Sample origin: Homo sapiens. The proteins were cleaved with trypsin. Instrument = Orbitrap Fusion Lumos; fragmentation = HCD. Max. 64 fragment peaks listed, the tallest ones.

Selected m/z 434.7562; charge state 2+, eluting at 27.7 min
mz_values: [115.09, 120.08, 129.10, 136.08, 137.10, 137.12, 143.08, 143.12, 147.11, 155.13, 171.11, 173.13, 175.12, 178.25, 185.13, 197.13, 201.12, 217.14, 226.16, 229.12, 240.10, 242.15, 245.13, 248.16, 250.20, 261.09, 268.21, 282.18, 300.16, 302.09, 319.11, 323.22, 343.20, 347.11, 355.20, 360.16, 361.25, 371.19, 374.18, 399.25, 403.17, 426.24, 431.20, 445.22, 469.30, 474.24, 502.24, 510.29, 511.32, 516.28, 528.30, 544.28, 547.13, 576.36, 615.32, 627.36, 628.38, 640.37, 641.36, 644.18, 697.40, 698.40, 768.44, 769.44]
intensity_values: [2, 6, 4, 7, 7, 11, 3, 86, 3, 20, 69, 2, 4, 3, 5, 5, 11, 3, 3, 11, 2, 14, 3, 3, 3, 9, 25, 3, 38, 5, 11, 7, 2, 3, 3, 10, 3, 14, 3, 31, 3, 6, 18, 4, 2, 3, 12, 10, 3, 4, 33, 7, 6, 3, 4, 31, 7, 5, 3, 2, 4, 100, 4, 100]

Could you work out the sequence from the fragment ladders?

A precursor at m/z 434.7562 with charge 2+ means a neutral mass of 867.498 Da.

y series, reading in from the C-terminus, initial value water plus a proton (19.018):
y1 155.13: +136.11 = K(+8.01)
y2 268.21: +113.08 = L/I
y3 399.25: +131.04 = M
y4 528.30: +129.05 = E
y5 627.36: +99.06 = V
y6 698.40: +71.04 = A
y7 769.44: +71.04 = A
Intact peptide (MH+) less the final y ion: 99.07 = V

From the N-terminus, the b series, with one proton (1.007) as its origin:
b2 171.11: +170.10 = perhaps A + V, or G + L/I (order unknown)
b3 242.15: +71.04 = A

The matched peptide is VAAVEMLK(+8.01), calculated mass 867.498 Da. Note that the steps do not separate L from I.

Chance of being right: 99%
Labelled peaks:
- 115.09: internal AA-CO
- 137.12: y1-H2O
- 143.08: internal AA
- 143.12: a2
- 155.13: y1
- 171.11: b2
- 201.12: internal VE-CO
- 217.14: internal ML-CO
- 229.12: internal VE
- 242.15: b3
- 245.13: internal ML
- 250.20: y2-H2O
- 261.09: internal EM
- 268.21: y2
- 300.16: internal AVE
- 360.16: internal VEM
- 371.19: internal AAVE
- 374.18: internal EML
- 399.25: y3
- 431.20: internal AVEM
- 510.29: y4-H2O
- 528.30: y4
- 627.36: y5
- 698.40: y6
- 769.44: y7